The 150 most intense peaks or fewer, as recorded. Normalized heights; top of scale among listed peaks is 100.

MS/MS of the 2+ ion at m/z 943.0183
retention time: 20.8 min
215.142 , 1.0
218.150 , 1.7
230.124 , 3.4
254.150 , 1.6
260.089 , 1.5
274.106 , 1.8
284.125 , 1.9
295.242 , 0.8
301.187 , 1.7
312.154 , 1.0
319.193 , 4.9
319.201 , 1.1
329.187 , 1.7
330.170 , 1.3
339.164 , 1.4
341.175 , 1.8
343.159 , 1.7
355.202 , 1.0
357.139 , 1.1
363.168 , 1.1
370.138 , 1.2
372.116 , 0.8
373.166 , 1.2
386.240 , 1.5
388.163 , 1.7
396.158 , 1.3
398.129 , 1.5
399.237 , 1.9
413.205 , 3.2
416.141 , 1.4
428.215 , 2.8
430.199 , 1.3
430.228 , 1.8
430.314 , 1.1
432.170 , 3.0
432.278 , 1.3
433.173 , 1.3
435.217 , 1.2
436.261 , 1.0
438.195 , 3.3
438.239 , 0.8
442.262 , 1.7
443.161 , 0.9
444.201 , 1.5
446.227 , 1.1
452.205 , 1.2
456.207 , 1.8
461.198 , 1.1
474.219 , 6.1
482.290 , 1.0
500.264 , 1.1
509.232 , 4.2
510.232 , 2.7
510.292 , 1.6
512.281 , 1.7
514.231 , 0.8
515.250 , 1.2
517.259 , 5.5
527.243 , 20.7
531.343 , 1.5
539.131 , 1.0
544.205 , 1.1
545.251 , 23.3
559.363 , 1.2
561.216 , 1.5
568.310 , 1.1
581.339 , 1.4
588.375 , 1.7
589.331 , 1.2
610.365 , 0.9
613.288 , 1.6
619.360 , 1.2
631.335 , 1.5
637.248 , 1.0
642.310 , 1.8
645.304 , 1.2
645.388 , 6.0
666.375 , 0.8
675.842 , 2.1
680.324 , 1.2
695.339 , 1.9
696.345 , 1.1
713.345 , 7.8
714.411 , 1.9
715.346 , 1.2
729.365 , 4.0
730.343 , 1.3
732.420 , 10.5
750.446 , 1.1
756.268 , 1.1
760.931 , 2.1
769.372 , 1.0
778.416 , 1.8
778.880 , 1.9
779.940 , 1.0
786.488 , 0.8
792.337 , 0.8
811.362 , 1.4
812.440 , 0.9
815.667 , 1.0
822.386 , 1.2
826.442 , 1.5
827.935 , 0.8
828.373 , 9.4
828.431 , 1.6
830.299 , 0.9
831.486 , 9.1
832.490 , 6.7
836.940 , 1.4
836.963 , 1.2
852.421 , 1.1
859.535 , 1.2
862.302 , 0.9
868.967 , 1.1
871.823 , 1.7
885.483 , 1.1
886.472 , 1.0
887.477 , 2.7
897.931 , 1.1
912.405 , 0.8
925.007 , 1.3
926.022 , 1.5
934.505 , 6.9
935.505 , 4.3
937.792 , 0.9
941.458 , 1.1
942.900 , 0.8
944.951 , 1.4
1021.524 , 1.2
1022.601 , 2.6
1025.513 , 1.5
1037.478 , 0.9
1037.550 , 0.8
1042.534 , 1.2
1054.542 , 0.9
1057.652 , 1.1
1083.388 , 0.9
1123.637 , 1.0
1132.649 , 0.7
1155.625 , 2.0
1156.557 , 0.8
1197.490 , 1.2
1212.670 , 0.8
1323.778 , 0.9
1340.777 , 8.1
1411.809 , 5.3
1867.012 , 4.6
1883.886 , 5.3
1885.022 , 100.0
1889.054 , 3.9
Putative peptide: LTDGSAPADLLVSGGVITAK
How sure: 99%
Mods: none | Calculated monoisotopic mass: 1884.0204 Da | Bonds covered: 16 of 19 | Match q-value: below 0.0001 | From protein: Dihydroorotase, multifunctional complex type (Amuc_0111, B2ULR2) | Species: Akkermansia muciniphila | Neutral mass: 1884.022 Da
Interpreted peaks:
215.142: b(2)
218.150: y(2)
260.089: internal DGS
284.125: internal PAD
301.187: y(3)-H2O
312.154: b(3)-H2O
319.201: y(3)
330.170: b(3)
432.278: y(4)
446.227: a(5)
456.207: b(5)-H2O
474.219: b(5)
510.292: internal PADLL
517.259: a(6)
527.243: b(6)-H2O
531.343: y(5)
545.251: b(6)
588.375: y(6)
642.310: b(7)
645.388: y(7)
695.339: b(8)-H2O
696.345: b(8)-H2O isotope
713.345: b(8)
714.411: y(8)-H2O
732.420: y(8)
828.373: b(9)
831.486: y(9)
832.490: y(9) isotope
886.472: y(19)^2+
934.505: precursor-NH3^2+
1054.542: b(11)
1057.652: y(11)
1340.777: y(14)
1411.809: y(15)
1885.022: precursor

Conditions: Source species: Akkermansia muciniphila ATCC BAA-835. Enzymatic digestion was performed using trypsin. The instrument used was timsTOF Pro.